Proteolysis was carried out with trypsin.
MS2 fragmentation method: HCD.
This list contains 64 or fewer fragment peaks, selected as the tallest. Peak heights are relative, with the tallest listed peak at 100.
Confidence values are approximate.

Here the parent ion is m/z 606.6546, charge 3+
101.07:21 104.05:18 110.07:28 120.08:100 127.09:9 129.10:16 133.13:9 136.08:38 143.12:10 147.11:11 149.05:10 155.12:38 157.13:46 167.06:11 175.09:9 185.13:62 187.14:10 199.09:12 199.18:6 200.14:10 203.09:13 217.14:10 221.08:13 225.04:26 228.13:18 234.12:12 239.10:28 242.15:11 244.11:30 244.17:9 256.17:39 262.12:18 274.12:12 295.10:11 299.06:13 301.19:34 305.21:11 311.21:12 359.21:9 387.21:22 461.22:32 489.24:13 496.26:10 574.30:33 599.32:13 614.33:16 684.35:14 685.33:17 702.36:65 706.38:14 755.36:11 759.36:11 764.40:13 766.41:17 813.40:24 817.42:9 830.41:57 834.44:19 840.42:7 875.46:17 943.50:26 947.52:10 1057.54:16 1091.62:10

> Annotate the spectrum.
  147.11 y1
  244.17 y2
  301.19 y3
  461.22 y4
  574.30 y5
  702.36 y6
  830.41 y7
  943.50 y8
  1057.54 y9
  817.42 y14^2
  185.13 b2
  256.17 b3
  387.21 b4
  614.33 b6
  129.10 y1-H2O
  685.33 y6-NH3
  813.40 y7-NH3
  157.13 a2
  359.21 a4
  175.09 internal AM-CO
  200.14 internal LN-CO
  203.09 internal AM
  228.13 internal LN
  234.12 internal NF-CO
  242.15 internal LQ
  262.12 internal NF
  274.12 internal LC[Carbamidomethyl]
  489.24 internal LNFN
  101.07 imm Q
  104.05 imm M
  120.08 imm F

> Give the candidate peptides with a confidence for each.
LAAMLNFNLQQLC[Carbamidomethyl]GPK - 99%

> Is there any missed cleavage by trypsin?
Count: 0.

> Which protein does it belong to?
Ubiquitin conjugation factor E4 B (UBE4B, O95155), residues 1117 to 1132.

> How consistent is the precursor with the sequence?
The m/z calculates to 606.6515, so the error is +5.0 ppm.

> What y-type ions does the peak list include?
y1, y2, y3, y4, y5, y6, y7, y8, y9 and y14.